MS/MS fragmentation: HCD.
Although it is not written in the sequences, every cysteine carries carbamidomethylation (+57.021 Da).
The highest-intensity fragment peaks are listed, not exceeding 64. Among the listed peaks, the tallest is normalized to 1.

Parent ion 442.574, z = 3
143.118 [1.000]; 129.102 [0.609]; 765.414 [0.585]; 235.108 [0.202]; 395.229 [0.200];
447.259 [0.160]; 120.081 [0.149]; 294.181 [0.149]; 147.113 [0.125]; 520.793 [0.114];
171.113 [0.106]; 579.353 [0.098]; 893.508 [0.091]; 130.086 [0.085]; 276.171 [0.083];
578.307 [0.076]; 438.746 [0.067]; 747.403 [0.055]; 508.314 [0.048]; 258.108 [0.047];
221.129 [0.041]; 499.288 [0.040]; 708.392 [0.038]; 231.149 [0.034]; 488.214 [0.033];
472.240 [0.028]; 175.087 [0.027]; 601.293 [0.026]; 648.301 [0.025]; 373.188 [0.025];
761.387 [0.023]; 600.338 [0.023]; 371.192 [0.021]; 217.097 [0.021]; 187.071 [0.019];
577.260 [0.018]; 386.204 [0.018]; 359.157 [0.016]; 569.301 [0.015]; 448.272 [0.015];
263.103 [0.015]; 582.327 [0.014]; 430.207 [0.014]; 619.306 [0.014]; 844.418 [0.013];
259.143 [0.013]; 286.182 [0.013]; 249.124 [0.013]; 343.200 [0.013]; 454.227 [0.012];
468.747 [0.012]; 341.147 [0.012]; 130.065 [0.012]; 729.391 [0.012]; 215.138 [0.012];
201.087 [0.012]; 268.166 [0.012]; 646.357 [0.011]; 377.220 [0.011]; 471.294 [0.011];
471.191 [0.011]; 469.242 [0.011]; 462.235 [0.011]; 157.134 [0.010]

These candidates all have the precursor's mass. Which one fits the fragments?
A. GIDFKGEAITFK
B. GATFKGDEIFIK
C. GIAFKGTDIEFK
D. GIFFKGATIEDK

The peptide is GIDFKGEAITFK (A). In terms of matched b and y ions, the counts are 12 for A, 1 for B, 4 for C and 3 for D.

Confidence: secure
Peak identities: {"immonium F": 120.081, "y1-H2O": 129.102, "y1-NH3": 130.086, "a2": 143.118, "y1": 147.113, "b2": 171.113, "internal-GE": 187.071, "internal-EA": 201.087, "internal-IT": 215.138, "internal-TF-CO": 221.129, "internal-DF-CO": 235.108, "internal-TF": 249.124, "internal-GEA": 258.108, "internal-DF": 263.103, "y2-H2O": 276.171, "y2": 294.181, "internal-GEAI": 371.192, "y3-H2O": 377.220, "internal-KGEA": 386.204, "y3": 395.229, "y8-NH3²⁺": 438.746, "y8²⁺": 447.259, "internal-FKGE": 462.235, "y4": 508.314, "y9²⁺": 520.793, "y10-H2O²⁺": 569.301, "y10²⁺": 578.307, "y5": 579.353, "b6-NH3": 601.293, "y6": 708.392, "y7-H2O": 747.403, "y7": 765.414, "y8": 893.508}